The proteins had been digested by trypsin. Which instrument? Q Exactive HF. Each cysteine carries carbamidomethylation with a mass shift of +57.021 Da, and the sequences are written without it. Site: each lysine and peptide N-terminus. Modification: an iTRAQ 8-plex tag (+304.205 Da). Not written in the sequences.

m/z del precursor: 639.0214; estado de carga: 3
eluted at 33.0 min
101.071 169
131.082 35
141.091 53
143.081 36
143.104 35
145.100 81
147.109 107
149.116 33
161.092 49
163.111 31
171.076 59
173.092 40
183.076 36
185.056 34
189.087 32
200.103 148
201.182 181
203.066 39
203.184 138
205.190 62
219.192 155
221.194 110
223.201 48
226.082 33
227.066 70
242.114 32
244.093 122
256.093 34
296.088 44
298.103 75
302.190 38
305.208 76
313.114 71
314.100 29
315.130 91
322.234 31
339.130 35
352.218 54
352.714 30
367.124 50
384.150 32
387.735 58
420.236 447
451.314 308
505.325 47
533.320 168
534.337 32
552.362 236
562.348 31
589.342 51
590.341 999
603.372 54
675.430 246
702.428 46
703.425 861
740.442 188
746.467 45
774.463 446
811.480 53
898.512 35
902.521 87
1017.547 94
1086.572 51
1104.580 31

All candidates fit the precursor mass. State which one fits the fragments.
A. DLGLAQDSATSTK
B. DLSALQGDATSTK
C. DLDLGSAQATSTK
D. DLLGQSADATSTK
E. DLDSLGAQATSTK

A; DLGLAQDSATSTK. Matched b and y ion counts: 13 for A, 7 for B, 7 for C, 8 for D and 7 for E.

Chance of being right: 0.99
What each peak is:
b3 590.341
b4 703.425
b1 420.236
b5 774.463
y1 451.314
a4 675.430
y2 552.362
y4 740.442
imm Q 101.071
b2 533.320
int. AQ 200.103
int. QD 244.093
b7 1017.547
int. AQD 315.130
b6 902.521
int. TS-H2O 171.076
y5 811.480
b8-H2O 1086.572
int. TS-CO 161.092
a2 505.325
a5 746.467
int. AT 173.092
int. DS 203.066
y6 898.512
int. DS-H2O 185.056
int. TS 189.087
a3 562.348
b8 1104.580